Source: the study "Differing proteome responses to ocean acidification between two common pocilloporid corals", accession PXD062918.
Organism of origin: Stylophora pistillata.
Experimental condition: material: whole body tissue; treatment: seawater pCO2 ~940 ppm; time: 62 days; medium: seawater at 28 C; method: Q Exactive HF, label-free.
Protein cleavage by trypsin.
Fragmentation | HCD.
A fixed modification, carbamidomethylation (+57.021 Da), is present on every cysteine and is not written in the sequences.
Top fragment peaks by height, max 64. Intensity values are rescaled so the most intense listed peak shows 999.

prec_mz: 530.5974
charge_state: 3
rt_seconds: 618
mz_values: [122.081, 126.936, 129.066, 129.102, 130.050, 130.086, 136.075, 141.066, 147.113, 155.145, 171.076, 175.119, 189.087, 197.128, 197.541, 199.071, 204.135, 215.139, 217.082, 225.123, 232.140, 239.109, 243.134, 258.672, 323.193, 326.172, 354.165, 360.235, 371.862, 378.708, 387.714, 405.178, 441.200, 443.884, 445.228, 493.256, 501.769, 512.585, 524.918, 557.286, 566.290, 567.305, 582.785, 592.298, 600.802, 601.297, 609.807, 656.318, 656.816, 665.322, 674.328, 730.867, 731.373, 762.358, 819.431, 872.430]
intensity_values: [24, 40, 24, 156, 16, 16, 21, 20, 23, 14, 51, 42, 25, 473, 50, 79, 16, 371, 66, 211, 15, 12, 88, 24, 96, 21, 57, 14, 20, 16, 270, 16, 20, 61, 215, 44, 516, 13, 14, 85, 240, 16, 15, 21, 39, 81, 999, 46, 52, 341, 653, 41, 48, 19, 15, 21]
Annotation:
175.119	y1 +R
232.140	y2 +G
360.235	y3 +K
258.672	y4^2 +R
323.193	y5^2 +E
387.714	y6^2 +E
445.228	y7^2 +D
501.769	y8^2 +L
566.290	y9^2 +E
609.807	y10^2 +S
674.328	y11^2 +E
730.867	y12^2 +L
243.134	b2 +EL
378.708	y6-H2O^2
493.256	y8-NH3^2
557.286	y9-H2O^2
600.802	y10-H2O^2
601.297	y10-NH3^2
665.322	y11-H2O^2
225.123	b2-H2O
354.165	b3-H2O
441.200	b4-H2O
215.139	a2
524.918	prec-NH3^3
189.087	ES-CO internal
199.071	ES-H2O internal
217.082	ES internal
731.373	y12^2+i
Proposed peptide: ELESELDEERKGR - 0.99
PTMs: none; Share of listed intensity explained: 78%; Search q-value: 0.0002; Organism: Stylophora pistillata; Neutral mass: 1588.770 Da